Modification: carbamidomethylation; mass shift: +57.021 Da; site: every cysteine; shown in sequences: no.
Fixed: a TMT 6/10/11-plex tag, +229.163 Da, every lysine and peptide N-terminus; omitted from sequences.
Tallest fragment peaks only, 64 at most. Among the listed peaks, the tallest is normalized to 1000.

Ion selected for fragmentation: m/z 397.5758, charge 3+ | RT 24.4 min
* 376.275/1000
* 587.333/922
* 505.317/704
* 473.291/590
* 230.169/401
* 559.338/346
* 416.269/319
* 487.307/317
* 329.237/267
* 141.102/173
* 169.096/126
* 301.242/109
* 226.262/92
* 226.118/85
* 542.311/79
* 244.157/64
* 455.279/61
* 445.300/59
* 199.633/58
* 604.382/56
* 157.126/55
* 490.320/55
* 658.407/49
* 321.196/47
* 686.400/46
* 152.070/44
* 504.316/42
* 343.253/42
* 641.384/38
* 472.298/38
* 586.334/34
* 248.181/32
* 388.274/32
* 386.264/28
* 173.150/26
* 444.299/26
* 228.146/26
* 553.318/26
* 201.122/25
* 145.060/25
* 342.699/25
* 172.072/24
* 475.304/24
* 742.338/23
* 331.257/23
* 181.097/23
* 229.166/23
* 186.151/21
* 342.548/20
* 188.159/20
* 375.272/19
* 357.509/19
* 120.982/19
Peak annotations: 376.28 y1; 505.32 y2; 604.38 y3; 329.24 b1; 416.27 b2; 473.29 b3; 587.33 b4; 686.40 b5; 487.31 y2-18; 244.16 y2-18(2+); 455.28 b3-18; 301.24 a1; 388.27 a2; 445.30 a3; 559.34 a4; 658.41 a5; 145.06 internal SG; 172.07 internal GN; 230.17 cleaved tag
Top candidate: VSGNVEK
Certainty: 0.99
PTMs: only the fixed ones; Molecular formula: C46[13C]8H93N11[15N]2O16; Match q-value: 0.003; Neutral mass: 1189.706 Da; Stretches of unproven order: none

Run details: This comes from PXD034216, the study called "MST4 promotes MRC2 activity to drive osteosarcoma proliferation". The sample derives from Homo sapiens. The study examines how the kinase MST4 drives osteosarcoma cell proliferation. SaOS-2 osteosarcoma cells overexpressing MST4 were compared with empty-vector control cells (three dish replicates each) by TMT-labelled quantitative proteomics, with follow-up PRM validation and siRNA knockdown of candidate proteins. The sample: strain: SaOS-2; material: osteosarcoma cells; tmt mix: MST4 overexpression and empty vector control, three replicates each. Proteins were digested with trypsin. Acquired on Orbitrap Fusion with HCD.